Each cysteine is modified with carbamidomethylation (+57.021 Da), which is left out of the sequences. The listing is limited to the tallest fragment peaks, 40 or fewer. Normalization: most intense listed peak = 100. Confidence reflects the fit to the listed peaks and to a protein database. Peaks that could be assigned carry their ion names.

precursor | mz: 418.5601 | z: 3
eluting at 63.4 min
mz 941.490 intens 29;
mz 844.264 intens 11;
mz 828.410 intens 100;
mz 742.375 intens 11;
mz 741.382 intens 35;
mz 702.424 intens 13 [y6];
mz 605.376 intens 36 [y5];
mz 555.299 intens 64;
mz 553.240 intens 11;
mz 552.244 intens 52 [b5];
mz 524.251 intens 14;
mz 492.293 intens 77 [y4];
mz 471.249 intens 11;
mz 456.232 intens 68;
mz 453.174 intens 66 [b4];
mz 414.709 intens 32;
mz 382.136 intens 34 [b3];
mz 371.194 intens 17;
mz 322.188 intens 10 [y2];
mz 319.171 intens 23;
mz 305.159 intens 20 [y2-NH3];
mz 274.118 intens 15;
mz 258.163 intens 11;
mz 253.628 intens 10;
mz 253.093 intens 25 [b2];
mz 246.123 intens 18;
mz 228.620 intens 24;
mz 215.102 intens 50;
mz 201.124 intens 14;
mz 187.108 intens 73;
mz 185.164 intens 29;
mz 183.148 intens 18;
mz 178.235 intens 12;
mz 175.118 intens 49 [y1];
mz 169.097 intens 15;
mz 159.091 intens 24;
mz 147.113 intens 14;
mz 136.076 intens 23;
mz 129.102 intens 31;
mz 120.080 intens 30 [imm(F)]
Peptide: DHEAVPLGIFR (99%)
Formula: C57H88N16O16; Bond coverage: 8 of 10; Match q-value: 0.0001; Neutral mass: 1252.658 Da; Stretches of unproven order: D1-H2, G8-I9
Another precursor seems to contribute: VDVLSWVHGSR, charge 3, m/z 418.89; its peaks: b2 = 215.102, y3 = 319.171, y4 = 456.232, y5 = 555.299, y6 = 741.382, y7 = 828.410, y8 = 941.490

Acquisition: Species sampled: Mus musculus. Sample conditions: strain: C57; material: sensorimotor cortex homogenate; treatment: alpha-synuclein preformed fibrils; time: 3 months post-injection; extract: phosphopeptide enrichment (PolyMAC). Enzyme: trypsin. These are HCD spectra acquired on Orbitrap Fusion Lumos.